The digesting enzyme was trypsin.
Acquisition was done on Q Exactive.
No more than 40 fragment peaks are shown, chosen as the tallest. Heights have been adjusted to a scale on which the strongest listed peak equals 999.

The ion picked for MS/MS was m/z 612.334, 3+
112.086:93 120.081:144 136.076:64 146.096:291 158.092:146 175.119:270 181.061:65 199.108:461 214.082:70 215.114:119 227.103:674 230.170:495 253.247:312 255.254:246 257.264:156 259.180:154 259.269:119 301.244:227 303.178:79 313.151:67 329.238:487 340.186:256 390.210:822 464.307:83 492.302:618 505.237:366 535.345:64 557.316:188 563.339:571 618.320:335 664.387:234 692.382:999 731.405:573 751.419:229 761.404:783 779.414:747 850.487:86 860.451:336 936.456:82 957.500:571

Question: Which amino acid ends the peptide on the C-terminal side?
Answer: Arginine (R)

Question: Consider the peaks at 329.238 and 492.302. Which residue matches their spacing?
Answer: The residue matching the gap of 163.064 is tyrosine (Y), residue mass 163.063.

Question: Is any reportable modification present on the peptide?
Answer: Yes. Present: a TMT 6/10/11-plex tag on the N-terminus.

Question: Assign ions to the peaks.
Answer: y1 +R 175.119 | y3 +AG 303.178 | y4 +S 390.210 | y5 +D 505.237 | y6 +L 618.320 | y7 +L 731.405 | y8 +E 860.451 | y9 +P 957.500 | b1 +(tmt)-V 329.238 | b2 +Y 492.302 | b3 +A 563.339 | b4 +E 692.382 | b5 +S 779.414 | y1-17 158.092 | y2-17 215.114 | b5-18 761.404 | a1 301.244 | a2 464.307 | a3 535.345 | a4 664.387 | a5 751.419 | PE-28 internal 199.108 | PE internal 227.103 | PEL internal 340.186 | immonium R-17 112.086 | immonium Y 136.076 | intact tag 230.170

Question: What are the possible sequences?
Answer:
1) (tmt)-VYAESVPELLDSAGR (confidence 90%)